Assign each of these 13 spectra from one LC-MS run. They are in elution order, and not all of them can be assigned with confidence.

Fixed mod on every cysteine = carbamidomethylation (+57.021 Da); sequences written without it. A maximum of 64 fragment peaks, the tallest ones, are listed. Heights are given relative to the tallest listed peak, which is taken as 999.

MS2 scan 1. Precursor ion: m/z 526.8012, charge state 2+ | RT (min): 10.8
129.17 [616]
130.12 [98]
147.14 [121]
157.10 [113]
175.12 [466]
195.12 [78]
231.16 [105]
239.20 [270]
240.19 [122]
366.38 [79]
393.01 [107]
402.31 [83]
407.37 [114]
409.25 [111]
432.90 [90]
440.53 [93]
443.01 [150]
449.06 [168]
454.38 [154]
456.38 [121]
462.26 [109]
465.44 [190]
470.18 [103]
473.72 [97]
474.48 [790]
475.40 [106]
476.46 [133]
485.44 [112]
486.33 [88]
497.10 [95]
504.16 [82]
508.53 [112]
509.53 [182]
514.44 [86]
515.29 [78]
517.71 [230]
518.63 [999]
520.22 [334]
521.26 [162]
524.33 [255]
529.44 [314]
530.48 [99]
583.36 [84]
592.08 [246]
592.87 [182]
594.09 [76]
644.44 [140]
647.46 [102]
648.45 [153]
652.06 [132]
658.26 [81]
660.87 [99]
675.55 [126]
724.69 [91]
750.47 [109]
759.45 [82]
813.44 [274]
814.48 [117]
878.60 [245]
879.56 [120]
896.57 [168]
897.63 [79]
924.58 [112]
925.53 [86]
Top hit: RHDDLIKR
Estimated probability: 85%
Mods: none; Species: Exaiptasia diaphana
Interpreted peaks:
y1	175.12
y4	529.44
y5	644.44
y6	759.45
y7	896.57
y7++	449.06
b3	409.25
b4	524.33
b6	750.47
b7	878.60
a1	129.17
y4 M+1	530.48
y7 M+1	897.63

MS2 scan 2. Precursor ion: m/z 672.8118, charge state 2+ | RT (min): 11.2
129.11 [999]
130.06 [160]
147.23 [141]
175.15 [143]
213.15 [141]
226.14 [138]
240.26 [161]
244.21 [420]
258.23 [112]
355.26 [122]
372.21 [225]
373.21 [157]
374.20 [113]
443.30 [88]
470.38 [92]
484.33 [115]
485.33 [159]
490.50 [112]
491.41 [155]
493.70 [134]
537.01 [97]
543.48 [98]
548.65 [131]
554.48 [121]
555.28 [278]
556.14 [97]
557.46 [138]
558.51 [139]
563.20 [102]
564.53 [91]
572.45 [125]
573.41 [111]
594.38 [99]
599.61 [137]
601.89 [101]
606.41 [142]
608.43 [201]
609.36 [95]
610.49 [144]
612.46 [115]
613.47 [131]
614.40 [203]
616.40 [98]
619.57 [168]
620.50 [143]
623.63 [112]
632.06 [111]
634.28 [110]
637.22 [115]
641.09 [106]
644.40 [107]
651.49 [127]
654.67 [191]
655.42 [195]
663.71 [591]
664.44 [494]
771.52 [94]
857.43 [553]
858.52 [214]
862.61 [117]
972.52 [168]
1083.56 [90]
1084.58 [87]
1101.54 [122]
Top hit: ETEKPEEEEPK
Estimated probability: 98%
Mods: none; Species: Exaiptasia diaphana
Interpreted peaks:
y1	147.23
y2	244.21
y3	373.21
y7	857.43
y10++	608.43
b8	972.52
b9	1101.54
y1-H2O	129.11
y3-H2O	355.26
b2-H2O	213.15
b9-H2O	1083.56
parent-H2O++	663.71
y7 M+1	858.52

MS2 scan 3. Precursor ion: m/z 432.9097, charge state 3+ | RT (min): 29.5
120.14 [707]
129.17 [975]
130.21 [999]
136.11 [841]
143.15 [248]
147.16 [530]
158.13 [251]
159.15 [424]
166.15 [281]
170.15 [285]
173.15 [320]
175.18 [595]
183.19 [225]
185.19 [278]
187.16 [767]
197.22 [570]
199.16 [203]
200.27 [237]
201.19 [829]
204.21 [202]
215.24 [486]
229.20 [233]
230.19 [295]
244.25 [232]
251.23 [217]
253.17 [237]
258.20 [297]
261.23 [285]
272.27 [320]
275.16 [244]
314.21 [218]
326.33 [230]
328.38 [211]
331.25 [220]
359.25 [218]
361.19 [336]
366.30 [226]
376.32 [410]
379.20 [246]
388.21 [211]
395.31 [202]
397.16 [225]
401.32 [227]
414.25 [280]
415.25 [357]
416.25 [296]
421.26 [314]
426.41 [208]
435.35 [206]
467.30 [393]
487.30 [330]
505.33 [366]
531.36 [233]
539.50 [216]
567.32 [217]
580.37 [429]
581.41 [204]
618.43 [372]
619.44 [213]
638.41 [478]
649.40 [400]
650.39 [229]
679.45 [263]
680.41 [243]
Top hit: TLHDLVIETQK
Estimated probability: 98%
Mods: none; Species: Exaiptasia diaphana
Interpreted peaks:
y1	147.16
y2	275.16
y3	376.32
y4	505.33
y5	618.43
b2	215.24
b4	467.30
b5	580.37
b6	679.45
y1-H2O	129.17
y2-NH3	258.20
b2-H2O	197.22
a2	187.16
y6++ or y3-NH3	359.25
b5 M+1	581.41

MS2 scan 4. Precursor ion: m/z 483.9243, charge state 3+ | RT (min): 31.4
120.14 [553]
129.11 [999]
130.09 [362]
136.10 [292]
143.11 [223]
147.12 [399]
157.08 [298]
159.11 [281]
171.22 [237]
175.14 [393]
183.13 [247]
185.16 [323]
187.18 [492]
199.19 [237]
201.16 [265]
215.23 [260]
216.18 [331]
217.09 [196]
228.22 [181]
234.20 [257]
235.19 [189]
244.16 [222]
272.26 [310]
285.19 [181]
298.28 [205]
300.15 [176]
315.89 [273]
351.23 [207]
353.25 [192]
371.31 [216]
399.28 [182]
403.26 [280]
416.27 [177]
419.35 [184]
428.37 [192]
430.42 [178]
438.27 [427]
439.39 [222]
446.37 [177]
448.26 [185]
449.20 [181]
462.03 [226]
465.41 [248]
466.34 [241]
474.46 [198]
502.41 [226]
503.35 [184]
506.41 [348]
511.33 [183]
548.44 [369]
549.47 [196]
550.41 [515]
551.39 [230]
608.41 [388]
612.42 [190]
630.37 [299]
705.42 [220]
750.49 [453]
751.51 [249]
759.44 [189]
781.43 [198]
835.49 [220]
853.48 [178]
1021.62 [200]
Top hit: not identified

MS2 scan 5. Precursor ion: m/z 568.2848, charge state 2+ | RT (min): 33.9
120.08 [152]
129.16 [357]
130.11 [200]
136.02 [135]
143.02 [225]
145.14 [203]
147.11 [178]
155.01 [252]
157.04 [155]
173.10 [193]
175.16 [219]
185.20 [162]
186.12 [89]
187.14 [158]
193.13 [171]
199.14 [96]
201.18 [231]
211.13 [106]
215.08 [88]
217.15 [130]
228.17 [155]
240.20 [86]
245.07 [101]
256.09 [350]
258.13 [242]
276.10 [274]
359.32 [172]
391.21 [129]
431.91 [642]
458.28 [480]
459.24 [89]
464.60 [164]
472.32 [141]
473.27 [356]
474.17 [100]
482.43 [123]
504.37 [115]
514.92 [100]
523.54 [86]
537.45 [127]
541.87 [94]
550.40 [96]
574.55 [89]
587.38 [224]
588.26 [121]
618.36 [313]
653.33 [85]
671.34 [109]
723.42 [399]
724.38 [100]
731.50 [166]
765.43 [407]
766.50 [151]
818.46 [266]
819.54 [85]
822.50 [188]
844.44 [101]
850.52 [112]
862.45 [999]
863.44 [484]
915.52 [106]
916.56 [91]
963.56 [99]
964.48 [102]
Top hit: ATTPFNLDEK
Estimated probability: 99%
Mods: none; Species: Exaiptasia diaphana
Interpreted peaks:
y1	147.11
y2	276.10
y3	391.21
y4	504.37
y5	618.36
y6	765.43
y7	862.45
y7++	431.91
y8	963.56
y8++	482.43
b2	173.10
y1-H2O	129.16
y2-H2O	258.13
y7-H2O	844.44
y8-H2O++	473.27
b2-H2O	155.01
b3-H2O	256.09
a2	145.14
immonium F	120.08
y6 M+1	766.50
y7 M+1	863.44

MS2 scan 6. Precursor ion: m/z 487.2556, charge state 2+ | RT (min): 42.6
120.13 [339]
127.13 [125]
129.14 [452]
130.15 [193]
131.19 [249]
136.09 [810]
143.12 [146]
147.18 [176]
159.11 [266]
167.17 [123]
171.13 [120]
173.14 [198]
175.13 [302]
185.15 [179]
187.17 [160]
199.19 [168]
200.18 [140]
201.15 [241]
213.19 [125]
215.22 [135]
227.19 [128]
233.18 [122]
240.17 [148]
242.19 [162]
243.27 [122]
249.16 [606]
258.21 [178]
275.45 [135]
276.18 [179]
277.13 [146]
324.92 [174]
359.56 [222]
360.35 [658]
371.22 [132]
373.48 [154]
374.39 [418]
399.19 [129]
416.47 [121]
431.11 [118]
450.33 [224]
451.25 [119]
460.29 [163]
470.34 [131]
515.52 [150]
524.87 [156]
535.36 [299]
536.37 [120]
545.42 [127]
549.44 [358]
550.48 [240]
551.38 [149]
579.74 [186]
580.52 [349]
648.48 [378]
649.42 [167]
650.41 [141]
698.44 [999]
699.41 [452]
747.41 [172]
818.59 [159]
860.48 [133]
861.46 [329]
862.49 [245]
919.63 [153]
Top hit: none found

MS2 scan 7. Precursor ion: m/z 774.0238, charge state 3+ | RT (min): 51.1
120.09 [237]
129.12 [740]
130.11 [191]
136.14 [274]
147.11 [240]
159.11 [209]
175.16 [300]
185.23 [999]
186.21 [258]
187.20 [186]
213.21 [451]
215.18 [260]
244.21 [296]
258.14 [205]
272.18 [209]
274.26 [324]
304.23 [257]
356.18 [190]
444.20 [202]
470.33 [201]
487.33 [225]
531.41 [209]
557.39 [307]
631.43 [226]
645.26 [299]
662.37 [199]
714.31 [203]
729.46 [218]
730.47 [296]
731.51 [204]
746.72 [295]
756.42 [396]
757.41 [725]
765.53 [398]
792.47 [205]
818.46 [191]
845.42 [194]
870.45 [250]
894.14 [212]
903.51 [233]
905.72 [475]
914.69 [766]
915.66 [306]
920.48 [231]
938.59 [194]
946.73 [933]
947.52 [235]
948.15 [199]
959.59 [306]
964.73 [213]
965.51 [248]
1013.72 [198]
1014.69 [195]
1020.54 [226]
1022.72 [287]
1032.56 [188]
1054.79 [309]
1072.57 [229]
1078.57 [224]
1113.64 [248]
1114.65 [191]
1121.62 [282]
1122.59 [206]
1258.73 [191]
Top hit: IVDTPCNDM(ox)HTDIFLEEVR
Estimated probability: 99%
Mods: oxidation on M9; Species: Exaiptasia diaphana
Interpreted peaks:
y1	175.16
y2	274.26
y5	645.26
y6	792.47
y7	905.72
y8	1020.54
y9	1121.62
y10	1258.73
y15++	946.73
y15+++	631.43
y17++	1054.79
b2	213.21
b16++	959.59
a2	185.23
immonium F	120.09
y9 M+1	1122.59

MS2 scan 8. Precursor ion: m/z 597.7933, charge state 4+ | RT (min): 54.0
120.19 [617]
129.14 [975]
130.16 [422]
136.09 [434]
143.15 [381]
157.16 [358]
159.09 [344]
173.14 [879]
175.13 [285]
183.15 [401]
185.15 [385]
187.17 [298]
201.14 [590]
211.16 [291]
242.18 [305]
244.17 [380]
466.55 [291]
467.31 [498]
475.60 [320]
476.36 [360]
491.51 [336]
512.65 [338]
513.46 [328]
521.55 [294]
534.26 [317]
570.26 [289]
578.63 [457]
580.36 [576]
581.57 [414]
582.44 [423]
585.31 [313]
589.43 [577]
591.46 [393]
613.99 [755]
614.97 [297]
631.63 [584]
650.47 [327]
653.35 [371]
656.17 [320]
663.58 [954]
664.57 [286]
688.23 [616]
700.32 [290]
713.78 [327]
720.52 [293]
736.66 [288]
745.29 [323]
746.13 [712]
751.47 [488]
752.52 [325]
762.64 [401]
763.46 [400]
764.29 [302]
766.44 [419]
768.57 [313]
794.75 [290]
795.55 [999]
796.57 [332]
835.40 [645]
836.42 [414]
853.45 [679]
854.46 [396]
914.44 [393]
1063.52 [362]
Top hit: AEEHWLSPLVALKVDDM(ox)GSM(ox)K
Estimated probability: 99%
Mods: oxidation on M17 and oxidation on M20; Species: Exaiptasia diaphana
Interpreted peaks:
y5	585.31
y6	700.32
y8	914.44
y10++	578.63
y11++	613.99
y12++	663.58
y14++	768.57
b2	201.14
b4	467.31
b5	653.35
b6	766.44
b7	853.45
b9	1063.52
y1-H2O	129.14
a2	173.14
immonium W	159.09
b7 M+1	854.46

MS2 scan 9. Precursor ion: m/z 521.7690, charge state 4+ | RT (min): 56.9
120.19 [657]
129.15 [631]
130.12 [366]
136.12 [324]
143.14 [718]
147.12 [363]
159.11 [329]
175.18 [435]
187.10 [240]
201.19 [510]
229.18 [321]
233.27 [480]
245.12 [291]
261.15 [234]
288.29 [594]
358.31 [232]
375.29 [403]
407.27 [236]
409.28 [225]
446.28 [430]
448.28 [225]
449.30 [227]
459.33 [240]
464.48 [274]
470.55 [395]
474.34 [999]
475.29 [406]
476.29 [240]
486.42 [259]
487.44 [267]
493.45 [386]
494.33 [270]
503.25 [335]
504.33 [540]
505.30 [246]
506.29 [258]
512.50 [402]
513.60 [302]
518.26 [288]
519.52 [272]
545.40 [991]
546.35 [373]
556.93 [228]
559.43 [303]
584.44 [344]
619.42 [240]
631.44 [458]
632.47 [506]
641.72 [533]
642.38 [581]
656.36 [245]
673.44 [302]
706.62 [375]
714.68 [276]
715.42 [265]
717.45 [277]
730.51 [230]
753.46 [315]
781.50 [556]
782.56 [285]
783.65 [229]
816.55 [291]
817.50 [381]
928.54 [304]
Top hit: unknown

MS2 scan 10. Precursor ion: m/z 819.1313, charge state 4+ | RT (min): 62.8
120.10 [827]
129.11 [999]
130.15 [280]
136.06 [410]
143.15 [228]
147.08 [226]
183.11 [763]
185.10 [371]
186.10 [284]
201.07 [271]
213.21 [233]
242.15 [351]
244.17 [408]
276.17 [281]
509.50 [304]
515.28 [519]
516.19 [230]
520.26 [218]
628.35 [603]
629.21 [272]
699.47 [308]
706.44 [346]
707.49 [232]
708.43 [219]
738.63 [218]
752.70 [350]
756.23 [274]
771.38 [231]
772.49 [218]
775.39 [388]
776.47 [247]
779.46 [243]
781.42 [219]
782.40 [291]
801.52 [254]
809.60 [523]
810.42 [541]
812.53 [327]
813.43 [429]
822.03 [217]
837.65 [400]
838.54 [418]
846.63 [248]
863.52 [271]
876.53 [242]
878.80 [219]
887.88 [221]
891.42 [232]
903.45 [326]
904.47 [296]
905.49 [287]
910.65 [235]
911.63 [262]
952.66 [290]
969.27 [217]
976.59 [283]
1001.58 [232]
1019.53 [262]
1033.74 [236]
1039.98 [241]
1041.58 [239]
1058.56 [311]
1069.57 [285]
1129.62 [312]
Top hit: no peptide assigned

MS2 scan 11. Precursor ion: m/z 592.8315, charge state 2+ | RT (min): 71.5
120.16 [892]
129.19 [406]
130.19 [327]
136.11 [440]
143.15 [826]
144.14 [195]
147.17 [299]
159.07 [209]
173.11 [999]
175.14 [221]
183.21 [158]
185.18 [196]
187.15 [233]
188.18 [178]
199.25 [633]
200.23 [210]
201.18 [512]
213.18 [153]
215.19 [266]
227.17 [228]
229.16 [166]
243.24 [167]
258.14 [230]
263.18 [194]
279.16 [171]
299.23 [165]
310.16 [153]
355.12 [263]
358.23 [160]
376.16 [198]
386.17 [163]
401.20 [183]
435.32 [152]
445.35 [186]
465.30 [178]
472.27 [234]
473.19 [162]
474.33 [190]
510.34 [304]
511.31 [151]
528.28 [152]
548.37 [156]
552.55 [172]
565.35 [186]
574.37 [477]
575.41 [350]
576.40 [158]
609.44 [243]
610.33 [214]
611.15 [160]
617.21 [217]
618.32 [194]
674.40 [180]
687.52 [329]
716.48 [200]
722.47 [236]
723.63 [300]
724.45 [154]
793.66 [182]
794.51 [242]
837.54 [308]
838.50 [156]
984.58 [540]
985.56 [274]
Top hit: SLFDLVSLYK
Estimated probability: 98%
Mods: none
Interpreted peaks:
y1	147.17
y2	310.16
y4	510.34
y5	609.44
y6	722.47
y7	837.54
y8	984.58
b2	201.18
y1-H2O	129.19
b2-H2O	183.21
b4-H2O	445.35
a2	173.11
a4	435.32
a5	548.37
immonium F	120.16
immonium Y	136.11
y7 M+1	838.50
y8 M+1	985.56

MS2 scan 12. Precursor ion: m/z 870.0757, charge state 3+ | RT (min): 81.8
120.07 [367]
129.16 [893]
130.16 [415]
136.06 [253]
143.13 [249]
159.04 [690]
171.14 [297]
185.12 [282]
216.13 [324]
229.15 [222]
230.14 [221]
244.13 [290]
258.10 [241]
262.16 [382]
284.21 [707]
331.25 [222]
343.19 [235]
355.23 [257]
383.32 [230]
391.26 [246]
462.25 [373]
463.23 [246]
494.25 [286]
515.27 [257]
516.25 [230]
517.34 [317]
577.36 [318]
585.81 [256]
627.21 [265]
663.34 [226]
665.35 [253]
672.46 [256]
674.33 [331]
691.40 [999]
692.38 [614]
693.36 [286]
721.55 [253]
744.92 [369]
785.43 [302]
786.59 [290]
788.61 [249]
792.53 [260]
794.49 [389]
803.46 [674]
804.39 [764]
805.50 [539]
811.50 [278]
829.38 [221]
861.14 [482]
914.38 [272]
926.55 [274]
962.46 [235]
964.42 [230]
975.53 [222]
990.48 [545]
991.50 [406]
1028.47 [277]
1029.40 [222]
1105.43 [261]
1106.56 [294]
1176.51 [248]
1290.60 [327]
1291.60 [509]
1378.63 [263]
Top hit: GLLVYSNEVIDDANDWLNDAESR
Estimated probability: 99%
Mods: none; Species: Exaiptasia diaphana
Interpreted peaks:
y2	262.16
y3	391.26
y4	462.25
y5	577.36
y6	691.40
y7	804.39
y8	990.48
y9	1105.43
y11	1290.60
b2	171.14
b3	284.21
b4	383.32
b9	975.53
y2-H2O	244.13
y6-NH3	674.33
a2	143.13
immonium Y	136.06
immonium W	159.04
y8 M+1	991.50

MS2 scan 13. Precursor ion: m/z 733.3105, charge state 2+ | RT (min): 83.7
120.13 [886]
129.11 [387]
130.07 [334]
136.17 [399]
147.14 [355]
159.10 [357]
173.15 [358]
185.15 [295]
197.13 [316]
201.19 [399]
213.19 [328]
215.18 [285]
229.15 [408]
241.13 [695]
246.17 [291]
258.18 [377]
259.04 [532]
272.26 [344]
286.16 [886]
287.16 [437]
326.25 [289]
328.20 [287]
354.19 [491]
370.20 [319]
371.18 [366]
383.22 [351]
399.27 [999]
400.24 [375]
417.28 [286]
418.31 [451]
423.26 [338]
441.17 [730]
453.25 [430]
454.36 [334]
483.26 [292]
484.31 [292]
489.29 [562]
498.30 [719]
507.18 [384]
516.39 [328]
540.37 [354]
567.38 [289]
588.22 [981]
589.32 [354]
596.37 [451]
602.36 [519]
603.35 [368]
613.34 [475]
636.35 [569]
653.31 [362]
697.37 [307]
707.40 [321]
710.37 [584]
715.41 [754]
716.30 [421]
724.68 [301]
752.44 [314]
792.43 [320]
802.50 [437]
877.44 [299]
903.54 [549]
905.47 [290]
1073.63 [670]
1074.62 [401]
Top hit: unknown

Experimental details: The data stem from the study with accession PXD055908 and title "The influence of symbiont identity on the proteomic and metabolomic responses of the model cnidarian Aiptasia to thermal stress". Species: Exaiptasia diaphana. Recorded for this sample: material: host tissue fraction (symbionts removed). Enzyme: trypsin. Setup: Orbitrap Fusion Lumos, HCD. MS2 resolution: low (0.5 m/z tolerance).